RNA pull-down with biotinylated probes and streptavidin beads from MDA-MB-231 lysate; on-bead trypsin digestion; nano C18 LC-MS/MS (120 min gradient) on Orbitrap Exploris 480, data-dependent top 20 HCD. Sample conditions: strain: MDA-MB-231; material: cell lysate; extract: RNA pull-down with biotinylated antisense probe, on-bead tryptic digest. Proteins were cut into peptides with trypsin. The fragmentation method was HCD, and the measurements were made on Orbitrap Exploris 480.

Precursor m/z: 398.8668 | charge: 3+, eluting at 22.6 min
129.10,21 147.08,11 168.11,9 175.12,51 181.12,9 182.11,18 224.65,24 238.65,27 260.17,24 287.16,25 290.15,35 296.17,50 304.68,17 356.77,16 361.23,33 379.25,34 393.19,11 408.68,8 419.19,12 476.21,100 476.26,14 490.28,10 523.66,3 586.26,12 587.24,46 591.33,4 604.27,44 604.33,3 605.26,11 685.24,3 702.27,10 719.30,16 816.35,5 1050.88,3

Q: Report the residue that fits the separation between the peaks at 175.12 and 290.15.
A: Observed difference: 115.03. Matching residue: aspartate (D). Residue mass: 115.03.

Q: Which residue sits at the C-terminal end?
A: R, that is, arginine.

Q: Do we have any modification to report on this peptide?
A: Yes, list deamidation on N5.

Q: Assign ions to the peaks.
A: 175.12 = y1 +R; 290.15 = y2 +D; 419.19 = y3 +E; 476.21 = y4 +G; 604.27 = y5 +Q; 719.30 = y6 +N[Deamidated]; 816.35 = y7 +P; 408.68 = y7(2+); 379.25 = b3 +HKL; 238.65 = b4(2+) +P; 591.33 = b5 +N[Deamidated]; 296.17 = b5(2+); 586.26 = y5-H2O; 587.24 = y5-NH3; 702.27 = y6-NH3; 361.23 = b3-H2O; 181.12 = b3-H2O(2+); 287.16 = b5-H2O(2+); 393.19 = p-NH3(3+)

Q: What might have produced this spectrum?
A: HKLPN[Deamidated]QGEDR, 0.99

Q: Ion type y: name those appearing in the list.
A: y1, y2, y3, y4, y5, y6 and y7.

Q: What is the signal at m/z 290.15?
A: m/z 290.15 is due to y2, that is, the last 2 residues (DR), charge 1+.

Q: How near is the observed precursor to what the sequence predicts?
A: The deviation from the calculated m/z of 398.8669 is -0.3 ppm.